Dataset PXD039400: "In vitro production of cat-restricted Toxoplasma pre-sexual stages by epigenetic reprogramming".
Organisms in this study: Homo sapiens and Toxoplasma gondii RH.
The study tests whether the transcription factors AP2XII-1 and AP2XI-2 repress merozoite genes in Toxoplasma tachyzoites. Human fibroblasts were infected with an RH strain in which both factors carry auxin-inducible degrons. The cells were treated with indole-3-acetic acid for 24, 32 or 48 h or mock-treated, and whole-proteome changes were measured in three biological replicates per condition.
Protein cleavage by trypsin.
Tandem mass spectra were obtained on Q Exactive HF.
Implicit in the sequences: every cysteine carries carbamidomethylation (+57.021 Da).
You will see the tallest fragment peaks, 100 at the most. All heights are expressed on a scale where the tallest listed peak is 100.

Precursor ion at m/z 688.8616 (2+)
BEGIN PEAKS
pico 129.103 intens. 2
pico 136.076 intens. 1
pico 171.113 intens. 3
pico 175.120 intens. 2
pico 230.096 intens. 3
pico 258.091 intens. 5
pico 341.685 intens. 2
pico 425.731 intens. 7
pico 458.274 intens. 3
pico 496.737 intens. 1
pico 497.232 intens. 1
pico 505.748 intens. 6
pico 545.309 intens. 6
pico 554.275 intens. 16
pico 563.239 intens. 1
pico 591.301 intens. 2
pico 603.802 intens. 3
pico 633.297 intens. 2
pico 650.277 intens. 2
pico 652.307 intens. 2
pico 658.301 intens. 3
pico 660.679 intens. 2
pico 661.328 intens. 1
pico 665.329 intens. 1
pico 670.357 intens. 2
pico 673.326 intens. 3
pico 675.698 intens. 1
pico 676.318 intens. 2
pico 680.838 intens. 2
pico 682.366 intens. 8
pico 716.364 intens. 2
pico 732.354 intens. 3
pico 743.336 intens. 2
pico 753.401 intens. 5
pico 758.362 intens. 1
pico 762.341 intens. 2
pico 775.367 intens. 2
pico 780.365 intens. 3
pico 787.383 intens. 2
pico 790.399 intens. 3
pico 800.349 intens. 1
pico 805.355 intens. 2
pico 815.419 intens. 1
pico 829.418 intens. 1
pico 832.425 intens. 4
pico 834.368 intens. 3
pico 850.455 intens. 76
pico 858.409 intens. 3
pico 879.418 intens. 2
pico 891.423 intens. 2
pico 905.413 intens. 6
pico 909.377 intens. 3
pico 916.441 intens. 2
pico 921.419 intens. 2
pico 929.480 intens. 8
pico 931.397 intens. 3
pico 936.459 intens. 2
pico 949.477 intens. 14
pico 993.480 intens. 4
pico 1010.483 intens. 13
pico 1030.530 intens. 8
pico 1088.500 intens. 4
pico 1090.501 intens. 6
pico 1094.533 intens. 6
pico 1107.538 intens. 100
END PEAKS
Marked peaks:
m/z 171.113: b2
m/z 175.120: y1
m/z 230.096: int(PC-CO)
m/z 258.091: int(PC)
m/z 341.685: y6++
m/z 425.731: y8++
m/z 458.274: y4
m/z 496.737: y9-H2O++
m/z 497.232: y9-NH3++
m/z 505.748: y9++
m/z 545.309: y5
m/z 554.275: y10++
m/z 563.239: int(PCPAH)
m/z 603.802: y11++
m/z 650.277: int(PCPAHS)
m/z 682.366: y6
m/z 753.401: y7
m/z 832.425: b8
m/z 850.455: y8
m/z 1010.483: y9
m/z 1107.538: y10
Assignment: VAVPCPAHSPVSR - 99%
Elemental formula: C59H97N19O17S | Theoretical neutral mass: 1375.7031 Da | Error: +4.1 ppm | Cleavages seen: 9 of 12 | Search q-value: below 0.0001 | Precursor neutral mass: 1375.709 Da | Order not shown by the fragments: V1-A2, P10-S12